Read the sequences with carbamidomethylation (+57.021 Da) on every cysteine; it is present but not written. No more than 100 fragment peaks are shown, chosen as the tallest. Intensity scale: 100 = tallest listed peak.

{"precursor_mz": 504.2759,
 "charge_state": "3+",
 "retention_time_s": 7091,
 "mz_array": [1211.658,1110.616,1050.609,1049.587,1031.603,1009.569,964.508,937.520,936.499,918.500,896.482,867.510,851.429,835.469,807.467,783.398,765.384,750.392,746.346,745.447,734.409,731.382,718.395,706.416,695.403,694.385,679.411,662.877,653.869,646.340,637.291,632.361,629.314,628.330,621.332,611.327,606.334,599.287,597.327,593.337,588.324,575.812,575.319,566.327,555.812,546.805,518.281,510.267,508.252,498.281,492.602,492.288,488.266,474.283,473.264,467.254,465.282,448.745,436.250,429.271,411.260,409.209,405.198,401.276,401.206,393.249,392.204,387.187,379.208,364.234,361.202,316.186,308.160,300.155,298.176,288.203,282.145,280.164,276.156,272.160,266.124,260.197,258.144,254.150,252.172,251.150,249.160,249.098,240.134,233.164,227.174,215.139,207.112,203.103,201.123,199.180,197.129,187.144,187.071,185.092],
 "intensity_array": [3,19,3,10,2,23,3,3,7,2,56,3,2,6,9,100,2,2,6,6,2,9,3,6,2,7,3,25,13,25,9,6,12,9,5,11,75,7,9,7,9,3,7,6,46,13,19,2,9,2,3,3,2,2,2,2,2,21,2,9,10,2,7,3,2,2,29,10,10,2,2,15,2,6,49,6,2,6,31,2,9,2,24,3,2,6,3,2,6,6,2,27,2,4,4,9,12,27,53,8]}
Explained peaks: y6 at 783.398 | y10^2 at 606.334 | y7 at 896.482 | b2 at 187.071 | internal LTT-H2O at 298.176 | y9^2 at 555.812 | y2 at 276.156 | y6^2 at 392.204 | internal LT at 215.139 | internal LT-CO at 187.144 | y11^2 at 662.877 | y5 at 646.340 | y2-H2O at 258.144 | y8 at 1009.569 | y7^2 at 448.745 | y9 at 1110.616 | y4 at 518.281 | internal LTT at 316.186 | y9-H2O^2 at 546.805 | y11-H2O^2 at 653.869 | internal LT-H2O at 197.129 | y5-NH3 at 629.314 | y3-H2O at 387.187 | internal IHQ at 379.208 | internal LTTL at 429.271 | b6-H2O at 597.327 | internal LI-CO at 199.180 | internal HQ at 266.124 | y5-H2O at 628.330 | internal HQLQ(deam) at 508.252 | y3 at 405.198 | b3 at 300.155 | internal IH at 251.150 | y3^2 at 203.103 | y10 at 1211.658 | y12-H2O^2 at 718.395 | b9-H2O^2 at 488.266 | b4 at 401.206 | internal LIH at 364.234 | a3 at 272.160 | y6-H2O at 765.384 | internal LI at 227.174 | internal TLIH at 465.282 | b3-H2O at 282.145
Likeliest peptide: GELTTLIHQLQ(deam)EK [very high, 99%]
PTMs: deamidation on Q11
Molecular formula: C66H111N17O23
Calculated mass: 1509.8039 Da
Precursor mass error: +1.3 ppm
Explained intensity: 77%
Bond coverage: 10 of 12
Protein: Kinectin (KTN1, Q86UP2)
Position in protein: 325-337
Taxon: Homo sapiens
Measured neutral mass: 1509.806 Da
Residues whose order the peaks leave open: G1-E2, E12-K13

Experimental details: The analysed material came from Homo sapiens. The sample: run type: fraction series; material: cell lysate tryptic digest; method: 2D SCX-RP UHPLC-MS/MS, long gradients; fraction: SCX 50 mM salt step. enzyme=trypsin. Fragmentation mode: HCD.